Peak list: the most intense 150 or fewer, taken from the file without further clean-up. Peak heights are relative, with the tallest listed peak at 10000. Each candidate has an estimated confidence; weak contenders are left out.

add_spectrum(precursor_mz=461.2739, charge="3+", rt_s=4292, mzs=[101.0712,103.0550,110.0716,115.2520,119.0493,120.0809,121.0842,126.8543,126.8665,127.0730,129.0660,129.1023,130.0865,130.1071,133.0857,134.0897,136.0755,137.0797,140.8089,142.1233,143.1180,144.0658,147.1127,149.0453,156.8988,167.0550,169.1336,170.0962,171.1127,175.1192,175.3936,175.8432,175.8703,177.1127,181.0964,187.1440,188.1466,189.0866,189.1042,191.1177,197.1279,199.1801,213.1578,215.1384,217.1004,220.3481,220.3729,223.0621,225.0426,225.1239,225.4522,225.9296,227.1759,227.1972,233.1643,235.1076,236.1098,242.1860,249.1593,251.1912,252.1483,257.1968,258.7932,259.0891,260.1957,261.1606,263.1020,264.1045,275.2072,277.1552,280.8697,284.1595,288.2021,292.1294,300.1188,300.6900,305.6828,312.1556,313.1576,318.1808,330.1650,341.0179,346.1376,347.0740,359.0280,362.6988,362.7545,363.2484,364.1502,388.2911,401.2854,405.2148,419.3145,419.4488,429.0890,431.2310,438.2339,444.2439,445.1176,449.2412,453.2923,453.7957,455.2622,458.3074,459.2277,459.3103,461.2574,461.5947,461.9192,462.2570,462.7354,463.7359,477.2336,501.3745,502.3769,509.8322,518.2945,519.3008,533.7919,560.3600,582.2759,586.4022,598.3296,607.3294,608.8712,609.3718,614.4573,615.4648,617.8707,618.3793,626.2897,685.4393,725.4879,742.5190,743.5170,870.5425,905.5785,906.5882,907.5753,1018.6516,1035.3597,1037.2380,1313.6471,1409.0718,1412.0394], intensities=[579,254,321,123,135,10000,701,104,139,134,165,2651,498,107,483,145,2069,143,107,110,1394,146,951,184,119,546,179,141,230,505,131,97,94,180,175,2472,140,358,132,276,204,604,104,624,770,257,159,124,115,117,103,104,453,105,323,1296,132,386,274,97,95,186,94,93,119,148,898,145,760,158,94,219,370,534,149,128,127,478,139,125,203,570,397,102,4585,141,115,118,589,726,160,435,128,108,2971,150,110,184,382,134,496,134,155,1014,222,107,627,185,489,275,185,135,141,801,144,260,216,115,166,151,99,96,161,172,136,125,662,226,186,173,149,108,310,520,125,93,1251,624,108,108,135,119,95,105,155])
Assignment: FDTIYQILLKK
Confidence in the match: 0.99
Elemental formula: C67H108N14O17
Calculated mass: 1380.8017 Da
Precursor error: -1.3 ppm
Share of listed intensity explained: 59%
Backbone bonds with an ion: 10 of 10
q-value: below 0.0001
Source protein: E3 ubiquitin/ISG15 ligase TRIM25 (TRIM25, Q14258)
Protein positions: 274-284
Taxon: Homo sapiens
Order not shown by the fragments: none
Explained peaks:
m/z 101.0712: imm Q
m/z 120.0809: imm F
m/z 121.0842: imm F isotope
m/z 129.1023: y1-H2O
m/z 130.0865: y1-NH3
m/z 130.1071: y1-H2O isotope
m/z 136.0755: imm Y
m/z 137.0797: imm Y isotope
m/z 147.1127: y1
m/z 187.1440: internal TI-CO
m/z 188.1466: internal TI-CO isotope
m/z 197.1279: internal TI-H2O
m/z 199.1801: internal IL-CO
m/z 215.1384: internal TI
m/z 227.1759: internal IL
m/z 235.1076: a2
m/z 236.1098: a2 isotope
m/z 242.1860: internal LK
m/z 249.1593: internal IY-CO
m/z 251.1912: y4 2+
m/z 257.1968: y2-H2O
m/z 263.1020: b2
m/z 264.1045: b2 isotope
m/z 275.2072: y2
m/z 277.1552: internal IY
m/z 292.1294: internal YQ
m/z 312.1556: internal DTI-H2O
m/z 313.1576: internal DTI-H2O isotope
m/z 330.1650: internal DTI
m/z 346.1376: b3-H2O
m/z 363.2484: y6-NH3 2+
m/z 364.1502: b3
m/z 388.2911: y3
m/z 405.2148: internal IYQ
m/z 449.2412: a4
m/z 453.2923: y7 2+
m/z 453.7957: y7 2+ isotope
m/z 459.2277: b4-H2O
m/z 477.2336: b4
m/z 501.3745: y4
m/z 502.3769: y4 isotope
m/z 509.8322: y8 2+
m/z 518.2945: internal IYQI
m/z 519.3008: internal IYQI isotope
m/z 560.3600: y9 2+
m/z 608.8712: y10-H2O 2+
m/z 609.3718: y10-H2O 2+ isotope
m/z 614.4573: y5
m/z 615.4648: y5 isotope
m/z 617.8707: y10 2+
m/z 725.4879: y6-NH3
m/z 742.5190: y6
m/z 743.5170: y6 isotope
m/z 905.5785: y7
m/z 906.5882: y7 isotope

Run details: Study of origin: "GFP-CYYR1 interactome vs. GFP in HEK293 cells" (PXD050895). The sample material stems from Homo sapiens. Experimental condition: strain: HEK293; material: cell lysate; extract: GFP-Trap affinity pull-down. Peptides were generated by digestion with trypsin. Spectra were recorded on Q Exactive HF-X using HCD fragmentation.